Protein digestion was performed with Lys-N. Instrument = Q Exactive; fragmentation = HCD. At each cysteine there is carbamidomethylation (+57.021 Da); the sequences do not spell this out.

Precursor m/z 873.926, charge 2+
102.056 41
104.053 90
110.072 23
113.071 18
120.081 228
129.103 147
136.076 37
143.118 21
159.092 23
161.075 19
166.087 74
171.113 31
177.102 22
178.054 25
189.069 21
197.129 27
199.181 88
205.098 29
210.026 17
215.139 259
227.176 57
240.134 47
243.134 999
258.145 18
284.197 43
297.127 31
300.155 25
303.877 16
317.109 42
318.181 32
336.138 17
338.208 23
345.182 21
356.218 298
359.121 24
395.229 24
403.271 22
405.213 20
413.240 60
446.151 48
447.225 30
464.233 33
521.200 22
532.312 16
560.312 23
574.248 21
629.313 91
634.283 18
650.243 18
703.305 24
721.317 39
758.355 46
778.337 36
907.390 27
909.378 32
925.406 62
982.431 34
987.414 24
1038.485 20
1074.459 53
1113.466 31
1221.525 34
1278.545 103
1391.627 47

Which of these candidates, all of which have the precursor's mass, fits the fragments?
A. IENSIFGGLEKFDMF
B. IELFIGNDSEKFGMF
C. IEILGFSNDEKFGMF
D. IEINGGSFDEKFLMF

Choice C (IEILGFSNDEKFGMF). Matched ions (b and y): 3 for A, 8 for B, 10 for C and 5 for D.

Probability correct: 0.99
Marked peaks: {"immonium E": 102.056, "immonium M": 104.053, "immonium F": 120.081, "int(LG-CO)": 143.118, "int(GM-CO)": 161.075, "y(1)": 166.087, "int(LG)": 171.113, "int(GF-CO)": 177.102, "int(GM)": 189.069, "int(IL-CO)": 199.181, "int(GF)": 205.098, "a(2)": 215.139, "int(IL)": 227.176, "int(EK-H2O)": 240.134, "b(2)": 243.134, "int(EK)": 258.145, "int(ILG)": 284.197, "y(2)": 297.127, "int(SND)": 317.109, "int(LGF)": 318.181, "y(3)-H2O": 336.138, "b(3)-H2O": 338.208, "b(3)": 356.218, "int(NDE)": 359.121, "int(EKF)": 405.213, "int(EILG)": 413.240, "int(SNDE)": 446.151, "int(KFGM)": 464.233, "y(5)": 629.313, "y(6)": 758.355, "y(9)": 1074.459, "y(10)": 1221.525, "y(11)": 1278.545, "y(12)": 1391.627}